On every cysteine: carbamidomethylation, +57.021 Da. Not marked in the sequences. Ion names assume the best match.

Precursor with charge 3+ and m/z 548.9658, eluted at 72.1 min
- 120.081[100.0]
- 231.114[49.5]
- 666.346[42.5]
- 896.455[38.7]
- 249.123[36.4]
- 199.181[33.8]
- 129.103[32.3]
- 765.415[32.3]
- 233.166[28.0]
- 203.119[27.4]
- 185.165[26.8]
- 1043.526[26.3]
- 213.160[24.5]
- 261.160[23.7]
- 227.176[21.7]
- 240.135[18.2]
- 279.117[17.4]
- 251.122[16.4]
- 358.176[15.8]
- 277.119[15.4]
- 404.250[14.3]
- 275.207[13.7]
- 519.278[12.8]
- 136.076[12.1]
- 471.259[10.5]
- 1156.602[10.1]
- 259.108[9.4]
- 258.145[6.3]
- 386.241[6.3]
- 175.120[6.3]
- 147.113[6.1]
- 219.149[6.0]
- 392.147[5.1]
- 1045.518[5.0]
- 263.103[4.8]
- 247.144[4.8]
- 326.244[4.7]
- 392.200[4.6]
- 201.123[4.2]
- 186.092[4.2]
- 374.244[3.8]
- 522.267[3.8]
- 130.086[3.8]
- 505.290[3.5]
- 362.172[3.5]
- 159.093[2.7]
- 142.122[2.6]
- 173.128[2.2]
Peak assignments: {"y1": 147.113, "y2": 275.207, "y3": 404.250, "y4": 519.278, "y5": 666.346, "y6": 765.415, "y7": 896.455, "y8": 1043.526, "y8^2+": 522.267, "y9": 1156.602, "b2": 277.119, "y1-H2O": 129.103, "y1-NH3": 130.086, "y3-H2O": 386.241, "b2-H2O": 259.108, "b3-H2O": 358.176, "b4-H2O": 471.259, "a2": 249.123, "internal VL-CO": 185.165, "internal LL-CO": 199.181, "internal VL": 213.160, "internal FV-CO": 219.149, "internal LL": 227.176, "internal LF-CO": 233.166, "internal EK-H2O": 240.135, "internal FV": 247.144, "internal FM-CO": 251.122, "internal EK": 258.145, "internal LF": 261.160, "internal FD": 263.103, "internal FM": 279.117, "internal VLL": 326.244, "internal VFD": 362.172, "internal LLF": 374.244, "internal FDE": 392.147, "internal LFM": 392.200, "immonium F": 120.081}
Peptide matches:
#1 EFVLLFMVFDEKK [near certain, 99%]
Mods: none | Error: +7.4 ppm | Intensity explained: 85% | Backbone bonds with an ion: 10 of 12 | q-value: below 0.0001 | Organism: Mus musculus | Order not fixed by the main ion series: E1-F2, V3-L4

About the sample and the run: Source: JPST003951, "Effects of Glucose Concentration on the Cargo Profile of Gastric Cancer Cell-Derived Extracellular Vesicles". The sample was taken from Mus musculus. Recorded for this sample: strain: GAN-KP gastric cancer cells; material: extracellular vesicles from conditioned medium. The protease here was trypsin. Instrument used: Q Exactive.